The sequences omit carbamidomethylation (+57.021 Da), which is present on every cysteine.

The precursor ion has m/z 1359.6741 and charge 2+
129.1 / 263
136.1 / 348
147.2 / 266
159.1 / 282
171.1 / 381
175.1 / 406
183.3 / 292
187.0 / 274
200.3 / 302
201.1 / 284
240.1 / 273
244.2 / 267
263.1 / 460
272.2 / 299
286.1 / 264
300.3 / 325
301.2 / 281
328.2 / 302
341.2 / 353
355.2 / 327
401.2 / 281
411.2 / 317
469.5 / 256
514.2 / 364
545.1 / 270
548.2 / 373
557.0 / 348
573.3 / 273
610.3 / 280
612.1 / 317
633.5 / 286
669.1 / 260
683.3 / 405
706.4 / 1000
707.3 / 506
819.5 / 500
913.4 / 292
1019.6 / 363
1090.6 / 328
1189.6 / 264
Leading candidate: VYVADYSGQVNAFDVAAELPALYSR
Confidence: 0.90
Monoisotopic mass: 2717.3337 Da
Cleavages seen: 8 of 24
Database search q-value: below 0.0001
Stretches of unproven order: V1-Y2, V3-D5, Y6-D14, A17-E18, P20-S24
Fragment annotation:
y(1)	175.1
y(6)	706.4
y(7)	819.5
y(9)	1019.6
y(10)	1090.6
y(11)	1189.6
b(2)	263.1
b(5)	548.2
y(2)-18	244.2
a(6)	683.3
imm(Y)	136.1
y(6) iso1	707.3

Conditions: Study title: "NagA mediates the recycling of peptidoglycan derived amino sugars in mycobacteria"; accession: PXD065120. The biological source of the sample is Mycolicibacterium smegmatis. Conditions of this sample: material: whole cells; medium: Middlebrook 7H9; time: mid-exponential phase (OD600 0.8); genotype: nagA deletion mutant. Enzyme: trypsin. Tandem mass spectra were obtained on Orbitrap Fusion. Fragment tolerance: 0.5 m/z.